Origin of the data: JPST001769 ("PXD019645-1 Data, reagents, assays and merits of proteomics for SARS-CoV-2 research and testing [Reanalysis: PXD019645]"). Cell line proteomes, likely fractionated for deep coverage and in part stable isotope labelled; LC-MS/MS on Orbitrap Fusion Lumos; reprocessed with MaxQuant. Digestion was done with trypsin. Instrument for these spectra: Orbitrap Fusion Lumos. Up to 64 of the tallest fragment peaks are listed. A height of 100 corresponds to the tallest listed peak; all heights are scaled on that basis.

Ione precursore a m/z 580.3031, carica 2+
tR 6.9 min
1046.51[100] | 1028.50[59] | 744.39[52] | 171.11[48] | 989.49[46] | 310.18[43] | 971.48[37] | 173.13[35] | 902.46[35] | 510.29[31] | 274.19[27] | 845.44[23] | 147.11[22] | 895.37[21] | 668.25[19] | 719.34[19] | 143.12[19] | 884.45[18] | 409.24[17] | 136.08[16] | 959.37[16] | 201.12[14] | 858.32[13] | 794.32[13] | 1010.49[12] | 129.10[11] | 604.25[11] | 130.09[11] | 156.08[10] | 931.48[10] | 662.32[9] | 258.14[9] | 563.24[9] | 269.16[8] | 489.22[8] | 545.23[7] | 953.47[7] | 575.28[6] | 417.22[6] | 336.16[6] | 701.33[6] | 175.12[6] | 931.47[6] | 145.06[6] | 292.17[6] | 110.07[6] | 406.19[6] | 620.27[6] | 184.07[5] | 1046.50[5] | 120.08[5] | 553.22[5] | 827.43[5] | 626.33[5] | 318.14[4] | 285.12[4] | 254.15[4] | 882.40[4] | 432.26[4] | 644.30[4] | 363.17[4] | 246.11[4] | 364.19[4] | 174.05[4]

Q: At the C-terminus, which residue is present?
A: Lysine, symbol K.

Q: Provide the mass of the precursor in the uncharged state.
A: 1158.592 Da [(m/z − 1.00728) × 2].

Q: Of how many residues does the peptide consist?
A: It contains 11 residues.

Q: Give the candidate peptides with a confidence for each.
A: LGSGTYATVYK (prob. 99%)

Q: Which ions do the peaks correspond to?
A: 1046.51 -> y10 | 1028.50 -> y10-H2O | 744.39 -> y6 | 171.11 -> b2 | 989.49 -> y9 | 310.18 -> y2 | 971.48 -> y9-H2O | 173.13 -> TV-CO internal | 902.46 -> y8 | 510.29 -> y4 | 845.44 -> y7 | 147.11 -> y1 | 143.12 -> a2 | 884.45 -> y8-H2O | 409.24 -> y3 | 136.08 -> immonium Y | 201.12 -> TV internal | 129.10 -> y1-H2O | 130.09 -> y1-NH3 | 258.14 -> b3 | 336.16 -> TYA internal | 145.06 -> GS internal | 292.17 -> y2-H2O | 827.43 -> y7-H2O | 318.14 -> TYA-H2O internal | 246.11 -> SGT internal

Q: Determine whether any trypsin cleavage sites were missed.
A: None were missed.

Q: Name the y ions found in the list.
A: y1, y2, y3, y4, y6, y7, y8, y9 and y10.